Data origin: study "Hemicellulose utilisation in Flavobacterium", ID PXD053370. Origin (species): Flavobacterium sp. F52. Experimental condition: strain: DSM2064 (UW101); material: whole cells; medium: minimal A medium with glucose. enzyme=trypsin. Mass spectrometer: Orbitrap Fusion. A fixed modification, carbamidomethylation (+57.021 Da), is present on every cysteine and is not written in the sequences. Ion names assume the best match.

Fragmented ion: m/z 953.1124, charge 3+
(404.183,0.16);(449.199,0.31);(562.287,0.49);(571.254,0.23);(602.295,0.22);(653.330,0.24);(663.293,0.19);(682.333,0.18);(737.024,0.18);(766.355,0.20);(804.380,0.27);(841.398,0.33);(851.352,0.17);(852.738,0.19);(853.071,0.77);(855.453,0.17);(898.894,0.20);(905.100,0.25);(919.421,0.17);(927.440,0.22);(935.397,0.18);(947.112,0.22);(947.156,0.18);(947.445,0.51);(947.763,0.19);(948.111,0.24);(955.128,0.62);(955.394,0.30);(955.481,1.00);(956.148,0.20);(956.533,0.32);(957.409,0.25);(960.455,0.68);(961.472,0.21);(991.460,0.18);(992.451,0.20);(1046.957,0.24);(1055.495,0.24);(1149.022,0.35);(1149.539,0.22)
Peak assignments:
y18(2+): 991.460
y19(2+) +Q: 1055.495
y22(3+) +FLW: 852.738
b4: 449.199
b5 +L: 562.287
y19-NH3(2+): 1046.957
precursor-H2O(3+): 947.112
precursor-NH3(3+): 947.445
Peptide call: TAEFLWQEGHTAHATKDEAIEESEK
ID confidence: toss-up, 60%
Close rivals: none in contention
Precursor neutral mass: 2856.315 Da